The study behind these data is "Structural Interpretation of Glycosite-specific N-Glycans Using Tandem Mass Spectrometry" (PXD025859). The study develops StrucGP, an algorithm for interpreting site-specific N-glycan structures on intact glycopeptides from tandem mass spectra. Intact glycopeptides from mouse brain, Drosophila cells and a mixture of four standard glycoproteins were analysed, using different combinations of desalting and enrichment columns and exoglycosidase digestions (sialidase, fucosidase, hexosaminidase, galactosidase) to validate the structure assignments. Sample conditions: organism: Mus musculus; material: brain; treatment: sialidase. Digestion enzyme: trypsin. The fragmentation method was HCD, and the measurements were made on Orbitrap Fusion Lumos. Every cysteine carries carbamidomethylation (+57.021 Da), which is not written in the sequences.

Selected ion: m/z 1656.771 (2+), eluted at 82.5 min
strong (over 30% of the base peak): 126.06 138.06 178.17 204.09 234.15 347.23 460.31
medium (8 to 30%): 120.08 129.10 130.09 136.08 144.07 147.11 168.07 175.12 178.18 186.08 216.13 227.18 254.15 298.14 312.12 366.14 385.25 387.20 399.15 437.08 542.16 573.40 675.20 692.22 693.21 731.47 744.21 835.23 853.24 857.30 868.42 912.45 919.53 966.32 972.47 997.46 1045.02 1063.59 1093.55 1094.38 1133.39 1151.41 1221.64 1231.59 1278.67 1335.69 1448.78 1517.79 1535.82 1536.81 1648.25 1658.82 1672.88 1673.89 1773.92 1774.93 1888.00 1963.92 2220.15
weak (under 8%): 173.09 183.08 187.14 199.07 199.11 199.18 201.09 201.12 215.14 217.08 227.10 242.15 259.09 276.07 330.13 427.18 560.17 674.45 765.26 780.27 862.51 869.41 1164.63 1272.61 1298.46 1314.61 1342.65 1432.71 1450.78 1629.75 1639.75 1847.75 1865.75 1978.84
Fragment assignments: no ion series assigned
Putative peptide: no reliable match